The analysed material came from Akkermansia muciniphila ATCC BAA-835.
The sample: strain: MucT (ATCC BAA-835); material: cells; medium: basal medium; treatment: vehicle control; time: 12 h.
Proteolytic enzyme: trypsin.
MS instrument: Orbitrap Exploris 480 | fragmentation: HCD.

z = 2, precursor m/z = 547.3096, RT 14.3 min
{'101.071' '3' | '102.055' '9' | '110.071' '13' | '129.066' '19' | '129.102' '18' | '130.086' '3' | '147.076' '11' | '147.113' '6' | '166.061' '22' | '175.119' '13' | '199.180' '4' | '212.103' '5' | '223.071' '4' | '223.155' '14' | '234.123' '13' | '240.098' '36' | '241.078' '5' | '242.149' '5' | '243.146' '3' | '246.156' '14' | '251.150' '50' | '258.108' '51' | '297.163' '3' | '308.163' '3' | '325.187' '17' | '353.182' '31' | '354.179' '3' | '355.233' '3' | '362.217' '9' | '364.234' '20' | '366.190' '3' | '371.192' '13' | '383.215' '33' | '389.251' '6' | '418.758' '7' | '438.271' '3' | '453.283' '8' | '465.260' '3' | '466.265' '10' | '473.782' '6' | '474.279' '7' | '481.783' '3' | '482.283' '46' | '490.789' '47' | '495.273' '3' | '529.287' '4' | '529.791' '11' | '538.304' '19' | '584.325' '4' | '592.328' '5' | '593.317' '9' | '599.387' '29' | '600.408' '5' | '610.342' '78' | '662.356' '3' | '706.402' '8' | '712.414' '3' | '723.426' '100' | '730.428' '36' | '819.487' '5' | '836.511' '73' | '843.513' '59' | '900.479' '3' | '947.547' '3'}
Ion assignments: y1 (175.12), y2 (246.16), y3 (383.22), y4 (482.28), y5 (610.34), y6 (723.43), y6²⁺ (362.22), y7 (836.51), y7²⁺ (418.76), b2 (258.11), b3 (371.19), y3-NH3 (366.19), y4-NH3 (465.26), y5-NH3 (593.32), y5-NH3²⁺ (297.16), y6-NH3 (706.40), y7-NH3 (819.49), y8-NH3 (947.55), y8-NH3²⁺ (474.28), b2-H2O (240.10), b3-H2O (353.18), b4-H2O (466.27), a1 (102.06), p-H2O²⁺ (538.30), int(QI) (242.15), int(QIL) (355.23), immonium Q (101.07), immonium H (110.07)
Sequences that fit:
- EQILQVHAR - 99%
Elemental formula: C47H80N16O14
Precursor mass error: +0.6 ppm
Bonds covered: 7 of 8
Protein match: ATP-dependent zinc metalloprotease FtsH (ftsH, B2UMY1)
Protein's organism: Akkermansia muciniphila
Neutral mass: 1092.605 Da
Probable second peptide in the scan: IHIMPIGGKK [z=2] - y1 (147.11), b2 (251.15), b3 (364.23), y4 (389.25), b4 (495.27), b5 (592.33), y6 (599.39), y7 (730.43), y8 (843.51)